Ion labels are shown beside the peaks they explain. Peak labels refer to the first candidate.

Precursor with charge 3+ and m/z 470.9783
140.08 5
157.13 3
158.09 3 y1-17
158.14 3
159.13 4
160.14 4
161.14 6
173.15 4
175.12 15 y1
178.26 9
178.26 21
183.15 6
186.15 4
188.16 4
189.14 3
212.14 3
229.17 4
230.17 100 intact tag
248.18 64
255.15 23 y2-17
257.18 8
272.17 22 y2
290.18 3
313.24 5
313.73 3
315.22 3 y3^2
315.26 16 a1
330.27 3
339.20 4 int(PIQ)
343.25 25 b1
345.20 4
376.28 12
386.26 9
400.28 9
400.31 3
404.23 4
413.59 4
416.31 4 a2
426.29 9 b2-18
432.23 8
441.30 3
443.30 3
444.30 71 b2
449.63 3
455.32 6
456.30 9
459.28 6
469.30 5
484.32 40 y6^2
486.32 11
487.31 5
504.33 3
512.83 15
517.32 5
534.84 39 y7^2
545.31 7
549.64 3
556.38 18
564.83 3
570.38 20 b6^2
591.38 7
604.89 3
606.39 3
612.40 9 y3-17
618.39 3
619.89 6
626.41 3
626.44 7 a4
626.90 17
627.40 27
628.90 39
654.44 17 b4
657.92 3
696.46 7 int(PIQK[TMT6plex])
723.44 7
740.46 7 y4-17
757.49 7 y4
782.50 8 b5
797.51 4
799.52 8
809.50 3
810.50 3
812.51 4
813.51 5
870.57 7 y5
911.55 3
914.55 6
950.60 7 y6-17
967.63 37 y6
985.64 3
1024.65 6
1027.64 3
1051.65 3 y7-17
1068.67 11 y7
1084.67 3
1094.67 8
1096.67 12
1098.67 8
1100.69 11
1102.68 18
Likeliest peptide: [TMT6plex]-ITPIQK[TMT6plex]PR
Confidence in the match: 0.99
Other candidates: none
PTMs: a TMT 6/10/11-plex tag on the N-terminus and a TMT 6/10/11-plex tag on K6
Formula: C59[13C]8H117N15[15N]2O15
Theoretical neutral mass: 1409.9124 Da
Error: +0.5 ppm
Matched intensity: 48%

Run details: Organism: Cricetulus griseus. Sample details: tmt channels: CHO-K1-IgG cells, CHL-YN-IgG cells, lung tissue (triplicates); fraction: 23. Proteins were cut into peptides with trypsin. The instrument in this experiment was Orbitrap Fusion Lumos; ions were fragmented by HCD.